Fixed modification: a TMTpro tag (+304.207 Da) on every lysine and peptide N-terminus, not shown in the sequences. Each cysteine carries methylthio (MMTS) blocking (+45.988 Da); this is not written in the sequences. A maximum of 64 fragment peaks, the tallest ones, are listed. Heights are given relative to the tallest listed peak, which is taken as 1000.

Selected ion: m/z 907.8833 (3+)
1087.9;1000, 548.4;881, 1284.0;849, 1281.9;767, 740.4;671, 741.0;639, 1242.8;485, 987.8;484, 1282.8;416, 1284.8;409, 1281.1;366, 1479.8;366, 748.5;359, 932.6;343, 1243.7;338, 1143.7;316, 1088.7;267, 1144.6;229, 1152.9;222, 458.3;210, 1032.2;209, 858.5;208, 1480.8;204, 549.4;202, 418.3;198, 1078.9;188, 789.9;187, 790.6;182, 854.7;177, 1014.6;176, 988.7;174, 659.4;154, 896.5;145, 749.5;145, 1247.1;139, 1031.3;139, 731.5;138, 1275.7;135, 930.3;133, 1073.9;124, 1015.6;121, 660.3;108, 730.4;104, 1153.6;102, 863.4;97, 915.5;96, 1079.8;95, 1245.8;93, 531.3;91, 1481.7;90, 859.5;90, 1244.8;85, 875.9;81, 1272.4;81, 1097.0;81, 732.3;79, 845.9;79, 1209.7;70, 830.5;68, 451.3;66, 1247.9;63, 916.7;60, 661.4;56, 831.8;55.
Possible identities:
- LLQAQGVEVPSKDSLPK - near certain
Formula: C104[13C]21H212N24[15N]6O35
Error: +0.8 ppm
Explained intensity: 58%
Bonds covered: 12 of 16
Precursor neutral mass: 2720.628 Da
Order taken from the database: L2-Q3, A4-Q5, P10-K12
Ions assigned: {"y1 +K": 451.3, "y2 +P": 548.4, "y4 +SL": 748.5, "y5 +D": 863.4, "y8 +PSK": 1479.8, "y8++": 740.4, "y9++ +V": 789.9, "y10++ +E": 854.7, "y12++ +GV": 932.6, "y14++ +AQ": 1032.2, "y16++ +LQ": 1152.9, "b1 +L": 418.3, "b3 +LQ": 659.4, "b5 +AQ": 858.5, "b6 +G": 915.5, "b7 +V": 1014.6, "b8 +E": 1143.7, "b9 +V": 1242.8, "b12++ +PSK": 930.3, "b13++ +D": 987.8, "b14++ +S": 1031.3, "b15++ +L": 1087.9, "a5": 830.5, "b2 or y2-NH3": 531.3, "b4 or y4-H2O": 730.4, "y2 isotope": 549.4, "y4 isotope": 749.5, "b5 isotope": 859.5, "b6 isotope": 916.7, "b7 isotope": 1015.6, "b8 isotope": 1144.6, "b9 isotope": 1243.7, "y8 isotope": 1480.8}

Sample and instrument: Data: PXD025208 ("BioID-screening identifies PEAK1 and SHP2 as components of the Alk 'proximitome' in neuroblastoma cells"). Species of origin: Homo sapiens. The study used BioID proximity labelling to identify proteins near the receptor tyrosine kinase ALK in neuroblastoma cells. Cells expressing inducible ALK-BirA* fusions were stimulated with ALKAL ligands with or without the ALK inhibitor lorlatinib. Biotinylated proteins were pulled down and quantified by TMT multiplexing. Sample conditions: strain: neuroblastoma cell line expressing inducible ALK-BirA*; material: cells; extract: streptavidin pull-down of biotinylated proteins. Digestion: trypsin. Note that the data were acquired on Orbitrap Fusion Lumos with CID fragmentation. Expect fragment mass errors of up to 0.5 m/z.